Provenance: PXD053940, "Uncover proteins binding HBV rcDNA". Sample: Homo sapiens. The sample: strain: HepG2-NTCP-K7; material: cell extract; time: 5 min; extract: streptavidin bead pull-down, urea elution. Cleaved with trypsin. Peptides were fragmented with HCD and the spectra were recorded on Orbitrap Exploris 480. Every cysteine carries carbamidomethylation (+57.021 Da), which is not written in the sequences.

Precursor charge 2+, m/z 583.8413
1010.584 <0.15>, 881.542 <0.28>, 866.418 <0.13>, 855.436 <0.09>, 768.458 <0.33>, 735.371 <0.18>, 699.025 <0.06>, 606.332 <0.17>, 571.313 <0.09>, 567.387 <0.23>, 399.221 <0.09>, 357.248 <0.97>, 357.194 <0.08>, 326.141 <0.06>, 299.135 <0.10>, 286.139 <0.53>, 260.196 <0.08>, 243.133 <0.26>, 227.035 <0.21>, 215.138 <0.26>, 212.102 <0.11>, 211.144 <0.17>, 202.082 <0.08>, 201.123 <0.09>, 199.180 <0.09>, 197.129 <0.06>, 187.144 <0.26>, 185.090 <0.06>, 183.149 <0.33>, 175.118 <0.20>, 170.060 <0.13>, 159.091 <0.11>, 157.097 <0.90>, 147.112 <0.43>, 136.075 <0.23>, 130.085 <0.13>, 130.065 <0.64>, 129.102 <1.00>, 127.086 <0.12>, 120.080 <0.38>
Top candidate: [Carbamyl]-LEISNPIPIK 0.90
Mods: carbamylation on the N-terminus; Calculated mass: 1165.6707 Da; Mass error: -2.2 ppm; Matched intensity: 66%; Cleavages seen: 7 of 9; Protein: Unconventional myosin-XVIIIa (MYO18A, Q92614); Residues: 60-69
Labelled peaks: 129.102 = a1, 130.085 = y1-NH3, 147.112 = y1, 157.097 = b1, 183.149 = PI-CO internal, 201.123 = IS internal, 202.082 = SN internal, 211.144 = PI internal, 212.102 = NP internal, 215.138 = EI-CO internal, 243.133 = EI internal, 260.196 = y2, 286.139 = b2, 299.135 = SNP internal, 357.248 = y3, 399.221 = b3, 567.387 = y5, 768.458 = y7, 881.542 = y8, 1010.584 = y9